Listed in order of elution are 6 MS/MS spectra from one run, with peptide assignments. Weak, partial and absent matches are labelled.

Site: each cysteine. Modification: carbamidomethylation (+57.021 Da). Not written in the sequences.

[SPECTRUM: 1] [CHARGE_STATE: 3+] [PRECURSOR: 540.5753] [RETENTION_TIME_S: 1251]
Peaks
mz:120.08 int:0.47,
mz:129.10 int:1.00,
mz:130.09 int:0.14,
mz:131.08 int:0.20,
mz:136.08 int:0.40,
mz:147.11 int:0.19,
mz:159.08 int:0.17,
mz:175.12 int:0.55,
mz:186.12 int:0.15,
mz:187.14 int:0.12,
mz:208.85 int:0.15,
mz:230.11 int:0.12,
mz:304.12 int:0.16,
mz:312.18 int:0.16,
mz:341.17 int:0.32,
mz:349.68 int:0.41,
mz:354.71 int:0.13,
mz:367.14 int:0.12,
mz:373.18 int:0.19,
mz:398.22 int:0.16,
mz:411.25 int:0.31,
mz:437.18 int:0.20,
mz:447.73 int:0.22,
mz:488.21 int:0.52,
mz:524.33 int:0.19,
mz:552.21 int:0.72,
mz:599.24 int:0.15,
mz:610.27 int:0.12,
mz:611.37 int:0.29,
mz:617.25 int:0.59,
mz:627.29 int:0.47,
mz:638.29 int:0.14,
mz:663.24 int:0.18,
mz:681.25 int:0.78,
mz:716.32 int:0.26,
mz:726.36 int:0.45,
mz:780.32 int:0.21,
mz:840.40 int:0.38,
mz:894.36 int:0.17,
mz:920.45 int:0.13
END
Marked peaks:
- y1, 175.12
- y3, 437.18
- y4, 552.21
- y5, 681.25
- y6, 780.32
- y7, 894.36
- b3, 398.22
- b5, 627.29
- b6, 726.36
- b7, 840.40
- y3-CH4SO, 373.18
- y5-CH4SO, 617.25
- y5-H2O, 663.24
- y6-CH4SO, 716.32
- y8-H2O++, 488.21
- b5-NH3, 610.27
- internal HDN, 367.14
- imm F, 120.08
Ranked matches:
  FLHDNVNVEDM[+15.9949]DR [99%]
Calculated mass: 1618.7046 Da

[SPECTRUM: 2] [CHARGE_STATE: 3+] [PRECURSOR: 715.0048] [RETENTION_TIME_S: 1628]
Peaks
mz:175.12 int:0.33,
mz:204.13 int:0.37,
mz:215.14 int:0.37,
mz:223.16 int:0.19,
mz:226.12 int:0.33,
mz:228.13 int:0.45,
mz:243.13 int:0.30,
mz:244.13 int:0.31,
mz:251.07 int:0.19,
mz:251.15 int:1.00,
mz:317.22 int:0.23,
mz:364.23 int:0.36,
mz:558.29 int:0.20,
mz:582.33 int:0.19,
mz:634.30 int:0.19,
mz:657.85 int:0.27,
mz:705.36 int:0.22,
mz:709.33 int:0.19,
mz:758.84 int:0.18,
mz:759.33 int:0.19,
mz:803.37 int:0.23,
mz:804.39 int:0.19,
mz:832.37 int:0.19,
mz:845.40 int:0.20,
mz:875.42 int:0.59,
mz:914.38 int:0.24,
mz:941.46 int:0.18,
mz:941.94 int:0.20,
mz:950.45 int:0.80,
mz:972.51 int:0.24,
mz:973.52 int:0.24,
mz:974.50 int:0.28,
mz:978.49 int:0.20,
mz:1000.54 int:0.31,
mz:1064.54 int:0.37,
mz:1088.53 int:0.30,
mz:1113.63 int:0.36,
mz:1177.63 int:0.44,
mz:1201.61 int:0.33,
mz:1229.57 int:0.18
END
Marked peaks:
- y2, 204.13
- y3, 317.22
- y8, 978.49
- y9++, 558.29
- y16++, 950.45
- b2, 244.13
- b13++, 758.84
- b14++, 832.37
- y16-H2O++, 941.46
- y16-NH3++, 941.94
- b2-H2O, 226.12
- precursor-NH3+++, 709.33
Ranked matches:
  KDPNSEELDHDVHFYIGK [90%]
Calculated mass: 2142.0018 Da

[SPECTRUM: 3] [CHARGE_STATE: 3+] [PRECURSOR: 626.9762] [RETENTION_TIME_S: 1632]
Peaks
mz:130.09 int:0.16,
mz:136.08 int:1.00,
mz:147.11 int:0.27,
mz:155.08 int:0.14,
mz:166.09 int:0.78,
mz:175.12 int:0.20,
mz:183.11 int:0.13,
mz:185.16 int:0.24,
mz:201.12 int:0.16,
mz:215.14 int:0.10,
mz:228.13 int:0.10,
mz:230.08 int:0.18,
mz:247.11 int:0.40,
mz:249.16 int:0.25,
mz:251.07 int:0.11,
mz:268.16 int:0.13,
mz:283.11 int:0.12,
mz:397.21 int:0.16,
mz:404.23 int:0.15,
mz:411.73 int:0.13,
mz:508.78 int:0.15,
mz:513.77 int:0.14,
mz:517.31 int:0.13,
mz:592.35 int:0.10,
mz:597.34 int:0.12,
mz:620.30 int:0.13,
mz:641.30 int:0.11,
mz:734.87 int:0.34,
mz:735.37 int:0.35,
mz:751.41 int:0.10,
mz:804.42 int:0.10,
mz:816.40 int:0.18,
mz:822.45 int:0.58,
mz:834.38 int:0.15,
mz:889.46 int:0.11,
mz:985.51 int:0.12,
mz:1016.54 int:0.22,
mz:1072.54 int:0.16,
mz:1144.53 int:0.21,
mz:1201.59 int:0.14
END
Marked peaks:
- y1, 147.11
- y5, 597.34
- y7, 822.45
- y7++, 411.73
- y8, 985.51
- y9, 1072.54
- y10, 1201.59
- y13++, 734.87
- y14++, 816.40
- b2, 247.11
- y1-NH3, 130.09
- y2-NH3, 201.12
- b2-CH4SO, 183.11
- internal PG, 155.08
- internal PGL, 268.16
- internal PGLE, 397.21
- imm Y, 136.08
- y13++ 13C, 735.37
Ranked matches:
  VM[+15.9949]YPGLESYPQHELAK as its M+1 isotope [90%]
Calculated mass: 1876.9029 Da

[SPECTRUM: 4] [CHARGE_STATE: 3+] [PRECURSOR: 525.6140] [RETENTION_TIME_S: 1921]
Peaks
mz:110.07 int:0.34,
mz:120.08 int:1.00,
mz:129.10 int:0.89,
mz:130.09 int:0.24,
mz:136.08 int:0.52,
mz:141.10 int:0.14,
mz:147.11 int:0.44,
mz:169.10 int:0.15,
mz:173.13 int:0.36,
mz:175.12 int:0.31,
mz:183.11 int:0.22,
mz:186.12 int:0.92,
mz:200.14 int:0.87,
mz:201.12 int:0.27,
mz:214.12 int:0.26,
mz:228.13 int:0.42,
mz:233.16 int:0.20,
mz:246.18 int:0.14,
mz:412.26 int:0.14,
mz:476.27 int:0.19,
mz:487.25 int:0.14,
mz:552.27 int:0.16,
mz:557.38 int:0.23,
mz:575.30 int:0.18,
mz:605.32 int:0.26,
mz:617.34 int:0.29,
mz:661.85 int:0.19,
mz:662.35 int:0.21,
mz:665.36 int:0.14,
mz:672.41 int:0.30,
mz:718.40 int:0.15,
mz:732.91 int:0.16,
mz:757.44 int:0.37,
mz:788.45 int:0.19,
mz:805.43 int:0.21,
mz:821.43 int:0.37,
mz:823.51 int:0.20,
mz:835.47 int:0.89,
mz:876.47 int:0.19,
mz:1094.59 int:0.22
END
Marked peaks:
- y1, 147.11
- y2, 246.18
- y4, 476.27
- y5, 605.32
- y6, 718.40
- y7, 805.43
- y8, 876.47
- y1-H2O, 129.10
- y1-NH3, 130.09
Ranked matches:
  QLESLQASLETEVK [90%]
Calculated mass: 1573.8199 Da
From protein: Myosin motor domain-containing protein (pdam_00004233, A0A3M6UH47)

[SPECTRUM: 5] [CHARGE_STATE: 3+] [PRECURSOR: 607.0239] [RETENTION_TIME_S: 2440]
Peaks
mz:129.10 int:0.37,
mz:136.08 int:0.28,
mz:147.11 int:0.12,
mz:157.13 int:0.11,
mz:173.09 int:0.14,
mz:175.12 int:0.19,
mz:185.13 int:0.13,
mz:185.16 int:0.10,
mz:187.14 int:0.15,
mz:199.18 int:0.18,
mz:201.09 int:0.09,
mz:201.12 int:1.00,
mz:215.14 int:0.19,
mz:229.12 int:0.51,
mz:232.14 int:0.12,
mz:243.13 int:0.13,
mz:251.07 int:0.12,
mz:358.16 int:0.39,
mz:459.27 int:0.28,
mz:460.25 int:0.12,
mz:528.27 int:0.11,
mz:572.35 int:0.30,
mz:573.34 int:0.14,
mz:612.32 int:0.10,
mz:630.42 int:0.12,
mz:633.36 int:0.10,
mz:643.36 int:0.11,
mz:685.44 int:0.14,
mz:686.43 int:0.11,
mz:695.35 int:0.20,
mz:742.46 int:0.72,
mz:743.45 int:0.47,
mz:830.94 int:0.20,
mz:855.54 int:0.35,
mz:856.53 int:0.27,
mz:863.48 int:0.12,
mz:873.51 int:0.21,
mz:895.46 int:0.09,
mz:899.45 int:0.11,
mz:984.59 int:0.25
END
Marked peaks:
- y1, 147.11
- y6, 630.42
- y8, 873.51
- b5, 633.36
- y1-H2O, 129.10
- imm Y, 136.08
Ranked matches:
  YKELVVTLENGVLTIK [90%]
Calculated mass: 1818.0503 Da
From protein: Delta(3),Delta(2)-enoyl-CoA isomerase (PMEA_00028856, A0AAU9VYD0)

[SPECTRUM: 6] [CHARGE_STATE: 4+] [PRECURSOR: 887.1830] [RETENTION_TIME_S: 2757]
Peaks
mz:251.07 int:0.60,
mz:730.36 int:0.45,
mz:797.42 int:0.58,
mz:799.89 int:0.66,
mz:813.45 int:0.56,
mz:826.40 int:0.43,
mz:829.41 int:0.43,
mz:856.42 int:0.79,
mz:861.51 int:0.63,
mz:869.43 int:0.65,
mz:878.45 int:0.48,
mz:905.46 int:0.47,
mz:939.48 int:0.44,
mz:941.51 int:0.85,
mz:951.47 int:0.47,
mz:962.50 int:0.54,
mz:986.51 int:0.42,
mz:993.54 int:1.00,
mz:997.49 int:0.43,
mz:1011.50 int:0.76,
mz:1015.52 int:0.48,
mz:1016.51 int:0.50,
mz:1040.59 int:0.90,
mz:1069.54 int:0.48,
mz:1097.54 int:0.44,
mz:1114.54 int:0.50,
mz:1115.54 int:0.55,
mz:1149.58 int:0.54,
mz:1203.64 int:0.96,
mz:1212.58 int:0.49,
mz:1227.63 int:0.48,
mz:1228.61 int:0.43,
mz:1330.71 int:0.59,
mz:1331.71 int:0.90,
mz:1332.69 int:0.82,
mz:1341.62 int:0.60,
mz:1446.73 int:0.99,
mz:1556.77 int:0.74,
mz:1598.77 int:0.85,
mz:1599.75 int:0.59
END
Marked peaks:
- y7, 856.42
- y9, 1097.54
- y10, 1212.58
- y11, 1341.62
- y14, 1598.77
- y14++, 799.89
- y26+++, 1015.52
- b11, 1227.63
Ranked matches:
  GGVQCLVLDREPFEAYIGSLEDLQTDKYSDK [60%]
  something else [40%]

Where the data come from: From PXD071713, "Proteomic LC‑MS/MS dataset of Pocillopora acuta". The biological source of the sample is Pocillopora acuta. Sample details: material: whole larvae (pool of 10); time: planula larva. Protease: trypsin. MS instrument: Q Exactive HF | fragmentation: HCD.